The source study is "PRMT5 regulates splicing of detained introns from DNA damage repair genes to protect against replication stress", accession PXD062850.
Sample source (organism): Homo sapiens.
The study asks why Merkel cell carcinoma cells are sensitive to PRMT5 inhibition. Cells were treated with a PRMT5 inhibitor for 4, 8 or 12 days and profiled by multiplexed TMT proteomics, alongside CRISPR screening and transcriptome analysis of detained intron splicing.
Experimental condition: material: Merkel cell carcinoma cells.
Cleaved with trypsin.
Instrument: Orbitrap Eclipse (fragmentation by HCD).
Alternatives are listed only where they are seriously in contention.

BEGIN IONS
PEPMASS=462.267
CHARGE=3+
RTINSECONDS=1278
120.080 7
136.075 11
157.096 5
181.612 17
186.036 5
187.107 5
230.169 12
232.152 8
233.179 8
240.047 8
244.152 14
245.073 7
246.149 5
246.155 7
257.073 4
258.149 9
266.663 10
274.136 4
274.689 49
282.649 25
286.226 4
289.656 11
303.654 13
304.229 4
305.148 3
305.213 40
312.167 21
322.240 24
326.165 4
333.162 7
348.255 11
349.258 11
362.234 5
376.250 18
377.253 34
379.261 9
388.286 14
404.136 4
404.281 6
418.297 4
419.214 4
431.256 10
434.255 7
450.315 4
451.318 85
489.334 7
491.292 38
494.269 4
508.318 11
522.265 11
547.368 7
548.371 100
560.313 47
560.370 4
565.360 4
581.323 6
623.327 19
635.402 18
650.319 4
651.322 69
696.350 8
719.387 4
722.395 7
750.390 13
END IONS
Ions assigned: {"451.318": "y1", "548.371": "y2", "274.689": "y2^2+", "635.402": "y3", "246.155": "y4^3+", "750.390": "b4", "722.395": "a4", "305.213": "tag ion"}
Proposed peptides:
1. [+304.2071]-QSETSPK[+304.2071] 75%